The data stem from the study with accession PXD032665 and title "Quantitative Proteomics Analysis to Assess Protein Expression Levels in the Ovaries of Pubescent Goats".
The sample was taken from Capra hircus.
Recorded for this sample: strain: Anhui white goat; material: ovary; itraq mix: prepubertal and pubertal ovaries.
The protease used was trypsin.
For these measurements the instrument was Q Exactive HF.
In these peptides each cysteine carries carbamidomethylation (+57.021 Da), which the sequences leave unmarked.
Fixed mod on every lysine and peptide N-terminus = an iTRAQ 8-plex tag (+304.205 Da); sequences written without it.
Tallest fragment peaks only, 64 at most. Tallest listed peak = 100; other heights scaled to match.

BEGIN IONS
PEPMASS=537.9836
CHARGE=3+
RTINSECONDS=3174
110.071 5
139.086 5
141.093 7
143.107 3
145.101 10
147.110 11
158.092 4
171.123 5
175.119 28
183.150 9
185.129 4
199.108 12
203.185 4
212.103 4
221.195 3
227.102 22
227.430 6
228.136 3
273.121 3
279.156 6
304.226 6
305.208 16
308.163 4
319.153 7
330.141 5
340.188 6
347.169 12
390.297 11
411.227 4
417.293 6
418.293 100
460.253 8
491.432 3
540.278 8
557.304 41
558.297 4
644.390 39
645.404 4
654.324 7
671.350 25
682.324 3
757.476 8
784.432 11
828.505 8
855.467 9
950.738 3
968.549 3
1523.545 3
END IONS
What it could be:
- IPELAINPLGDR 99%
Chemical formula: C65[13C]7H122N19[15N]O21
Calculated mass: 1610.9299 Da
Mass error: -0.6 ppm
Bonds covered: 9 of 11
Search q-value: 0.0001
Source protein: Calcineurin like EF-hand protein 1 (CHP1, A0A8C2SEC0)
Protein positions: 80-91
Observed mass: 1610.929 Da
Ions assigned: 158.092 y1-NH3 | 175.119 y1 | 185.129 internal-LA | 199.108 internal-PE-CO | 212.103 internal-NP | 227.102 internal-PE | 228.136 internal-IN | 273.121 y2-NH3 | 279.156 y5^2+ | 330.141 y3-NH3 | 340.188 internal-PEL | 347.169 y3 | 390.297 a1 | 418.293 b1 | 460.253 y4 | 540.278 y5-NH3 | 557.304 y5 | 644.390 b3 | 654.324 y6-NH3 | 671.350 y6 | 757.476 b4 | 784.432 y7 | 828.505 b5 | 855.467 y8 | 968.549 y9